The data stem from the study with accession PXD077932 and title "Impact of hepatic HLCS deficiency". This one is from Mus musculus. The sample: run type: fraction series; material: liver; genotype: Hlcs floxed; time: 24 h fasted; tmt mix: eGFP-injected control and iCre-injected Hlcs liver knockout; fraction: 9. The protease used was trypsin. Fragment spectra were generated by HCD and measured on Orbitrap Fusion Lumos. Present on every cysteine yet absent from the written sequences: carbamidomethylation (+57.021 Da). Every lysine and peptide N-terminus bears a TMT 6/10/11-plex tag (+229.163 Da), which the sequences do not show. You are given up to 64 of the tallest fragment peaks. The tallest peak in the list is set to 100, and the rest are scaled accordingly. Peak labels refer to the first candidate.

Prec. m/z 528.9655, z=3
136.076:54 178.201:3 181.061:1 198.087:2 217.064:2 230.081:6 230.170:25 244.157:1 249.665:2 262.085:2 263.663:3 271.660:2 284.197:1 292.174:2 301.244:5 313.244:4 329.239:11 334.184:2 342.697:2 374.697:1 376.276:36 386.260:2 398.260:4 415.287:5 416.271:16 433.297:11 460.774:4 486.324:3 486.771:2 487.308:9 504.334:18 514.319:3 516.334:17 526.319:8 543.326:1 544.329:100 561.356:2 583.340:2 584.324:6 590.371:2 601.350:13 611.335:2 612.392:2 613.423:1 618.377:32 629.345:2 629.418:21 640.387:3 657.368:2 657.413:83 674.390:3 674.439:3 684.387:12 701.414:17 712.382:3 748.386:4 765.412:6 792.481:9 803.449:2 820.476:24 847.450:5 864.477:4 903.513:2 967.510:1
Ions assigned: y1+ (376.276), y2+ (504.334), y3+ (618.377), y4+ (765.412), b1+ (329.239), b2+ (416.271), b3+ (544.329), b4+ (657.413), b5+ (820.476), b6+ (967.510), y2-H2O+ (486.324), y2-NH3+ (487.308), y2-NH3++ (244.157), y3-NH3+ (601.350), y4-CH4SO+ (701.414), y4-NH3+ (748.386), y4-NH3++ (374.697), y5-CH4SO+ (864.477), b2-H2O+ (398.260), b3-H2O+ (526.319), b4-NH3+ (640.387), b5-NH3+ (803.449), b6-CH4SO+ (903.513), a1+ (301.244), a3+ (516.334), a4+ (629.418), a5+ (792.481), M(+15.99)N internal (262.085), immonium Y (136.076), intact tag (230.170)
Hits:
#1 VSQLYM(+15.99)NQK: very high
Modified residues: oxidation on M6 | Elemental formula: C64[13C]8H119N15[15N]2O20S | Matched intensity: 83% | Cleavages seen: 8 of 8 | Order taken from the database: none